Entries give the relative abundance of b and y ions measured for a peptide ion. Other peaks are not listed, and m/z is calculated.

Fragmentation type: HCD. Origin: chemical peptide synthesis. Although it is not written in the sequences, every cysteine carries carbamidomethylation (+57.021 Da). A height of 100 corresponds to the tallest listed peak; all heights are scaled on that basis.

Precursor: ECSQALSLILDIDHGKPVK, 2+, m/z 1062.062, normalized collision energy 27
1121.631	100 (y10)
343.234	83 (y3)
1434.832	83 (y13)
665.409	67 (y6)
1008.547	67 (y9)
1234.715	67 (y11)
576.208	33 (b5)
689.292	33 (b6)
780.436	33 (y7)
893.520	33 (y8)
1347.799	33 (y12)
1547.916	33 (y14)
889.408	17 (b8)

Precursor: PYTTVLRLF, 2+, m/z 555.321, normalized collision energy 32
849.519	100 (y7)
1012.583	39 (y8)
748.472	30 (y6)
261.123	26 (b2)
548.355	14 (y4)
647.424	13 (y5)
362.171	9 (b3)
416.240	3 (b7++)
435.271	3 (y3)
166.086	2 (y1)
279.170	2 (y2)

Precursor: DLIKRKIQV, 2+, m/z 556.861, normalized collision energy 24
498.322	100 (b8++)
499.348	60 (y8++)
867.577	38 (b7)
442.806	37 (y7++)
229.118	29 (b2)
771.520	27 (y6)
246.145	19 (y2)
643.425	17 (y5)
434.292	10 (b7++)
754.493	10 (b6)
386.264	9 (y6++)

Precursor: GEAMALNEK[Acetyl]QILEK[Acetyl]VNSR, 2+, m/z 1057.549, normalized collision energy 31
887.495	100 (y7)
1128.637	86 (y9)
1541.828	68 (y12)
258.108	66 (b3)
1298.743	65 (y10)
1000.579	63 (y8)
645.368	62 (y5)
774.410	62 (y6)
376.194	56 (y3)
1427.785	47 (y11)
475.262	40 (y4)
187.071	29 (b2)
1654.912	19 (y13)
262.151	18 (y2)
460.186	17 (b5)
175.119	16 (y1)
1725.949	15 (y14)
389.149	11 (b4)
573.270	8 (b6)
816.356	5 (b8)

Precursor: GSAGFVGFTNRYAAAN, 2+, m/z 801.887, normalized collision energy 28
1084.517	100 (y10)
1183.585	39 (y11)
880.427	24 (y8)
133.061	23 (y1)
420.188	22 (b5)
204.098	16 (y2)
519.256	14 (b6)
1027.496	14 (y9)
1328.638	13 (b13)
273.119	12 (b4)
275.135	10 (y3)
779.379	9 (y7)
1399.675	9 (b14)
700.341	8 (b14++)
1094.538	6 (b11)
346.172	5 (y4)
576.278	5 (b7)
664.823	5 (b13++)
665.337	5 (y6)
735.860	5 (b15++)
1257.601	5 (b12)
1330.654	4 (y12)
1387.675	4 (y13)
216.098	2 (b3)
509.235	2 (y5)
592.296	2 (y11++)
629.304	2 (b12++)
723.346	2 (b8)
824.394	2 (b9)
1470.712	2 (b15)
145.061	1 (b2)
729.860	1 (y14++)

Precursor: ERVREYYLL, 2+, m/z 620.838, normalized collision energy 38
498.749	100 (b7++)
335.685	97 (b5++)
556.317	91 (y8++)
555.291	75 (b8++)
245.186	69 (y2)
132.102	62 (y1)
417.217	53 (b6++)
271.164	50 (b4++)
955.525	44 (y7)
286.151	31 (b2)
996.490	19 (b7)
833.426	12 (b6)
856.456	12 (y6)
385.219	9 (b3)
670.363	9 (b5)

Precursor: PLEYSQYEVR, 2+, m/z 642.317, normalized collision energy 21
1073.490	100 (y8)
211.144	63 (b2)
944.447	59 (y7)
340.187	52 (b3)
781.384	47 (y6)
503.250	24 (b4)
1186.574	19 (y9)
274.187	18 (y2)
566.293	15 (y4)
694.352	12 (y5)
175.119	11 (y1)
1010.447	11 (b8)
403.230	8 (y3)
590.282	7 (b5)
593.791	6 (y9++)
718.341	6 (b6)
881.404	5 (b7)
1109.515	5 (b9)
537.249	4 (y8++)

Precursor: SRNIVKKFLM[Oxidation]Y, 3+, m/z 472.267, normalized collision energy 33
471.267	100 (b4)
182.081	45 (y1)
358.183	41 (b3)
570.336	41 (b5)
543.843	33 (b9++)
698.431	18 (b6)
487.301	17 (b8++)
617.360	17 (b10++)
845.459	14 (y6)
329.117	11 (y2)
413.767	9 (b7++)
664.381	6 (y10++)
717.364	6 (y5)
244.140	5 (b2)
359.186	5 (y5++)
826.526	5 (b7)
236.137	3 (b4++)
285.672	2 (b5++)
442.201	2 (y3)
472.767	2 (y7++)

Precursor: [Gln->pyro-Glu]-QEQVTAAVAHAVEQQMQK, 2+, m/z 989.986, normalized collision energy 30
369.140	100 (b3)
1169.573	90 (y10)
711.331	70 (b7)
1098.536	64 (y9)
961.477	53 (y8)
569.257	51 (b5)
468.209	42 (b4)
1339.679	38 (y12)
640.294	37 (b6)
791.372	35 (y6)
1268.642	35 (y11)
756.385	31 (y14++)
1188.601	31 (b12)
275.171	30 (y2)
406.212	28 (y3)
890.440	28 (y7)
1511.763	27 (y14)
1410.716	26 (y13)
1317.643	25 (b13)
1089.532	24 (b11)
147.113	19 (y1)
705.862	19 (y13++)
1018.495	19 (b10)
662.329	18 (y5)
805.920	16 (y15++)
534.270	15 (y4)
810.399	15 (b8)
1573.760	15 (b15)
670.343	14 (y12++)
1704.801	13 (b16)
1445.702	12 (b14)
634.824	10 (y11++)
241.082	9 (b2)
585.290	8 (y10++)
549.772	5 (y9++)
787.384	5 (b15++)
869.949	5 (y16++)
934.470	5 (y17++)
1832.860	5 (b17)
881.436	4 (b9)

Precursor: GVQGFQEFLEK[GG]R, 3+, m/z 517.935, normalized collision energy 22
698.354	100 (y10++)
634.325	82 (y9++)
157.097	29 (b2)
689.344	27 (b11++)
546.299	24 (y3)
659.383	23 (y4)
285.156	16 (b3)
806.452	13 (y5)
935.495	12 (y6)
605.814	10 (y8++)
417.257	8 (y2)
746.347	7 (b7)
330.195	6 (y4++)
532.280	6 (y7++)
403.730	5 (y5++)
175.119	3 (y1)
893.415	3 (b8)
273.653	2 (y3++)
342.177	2 (b4)
468.251	2 (y6++)
489.246	2 (b5)
1063.553	2 (y7)

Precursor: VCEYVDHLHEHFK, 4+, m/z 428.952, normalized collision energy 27
662.825	100 (y10++)
538.577	88 (y12+++)
531.759	83 (y8++)
581.294	69 (y9++)
474.246	58 (y7++)
697.342	32 (y5)
294.181	29 (y2)
260.106	23 (b2)
147.113	22 (y1)
727.347	22 (y11++)
431.240	18 (y3)
389.149	16 (b3)
560.283	16 (y4)
349.174	14 (y5++)
405.716	14 (y6++)
442.219	12 (y10+++)
552.212	12 (b4)
810.426	12 (y6)
316.500	10 (y7+++)
387.865	6 (y9+++)
354.842	4 (y8+++)
1062.512	4 (y8)
216.124	3 (y3++)
385.175	3 (b9+++)
947.485	3 (y7)
280.645	2 (y4++)
1016.451	1 (b8)

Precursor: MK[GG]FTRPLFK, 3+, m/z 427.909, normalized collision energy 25
454.771	100 (y7++)
575.840	75 (y8++)
147.113	18 (y1)
494.773	14 (b7++)
568.308	14 (b8++)
504.318	13 (y4)
389.705	12 (b5++)
908.535	12 (y7)
381.237	9 (y6++)
294.181	7 (y2)
374.186	7 (b2)
761.467	5 (y6)
330.713	3 (y5++)
988.540	3 (b7)
438.231	2 (b6++)
521.254	2 (b3)
778.403	2 (b5)
252.663	1 (y4++)
660.419	1 (y5)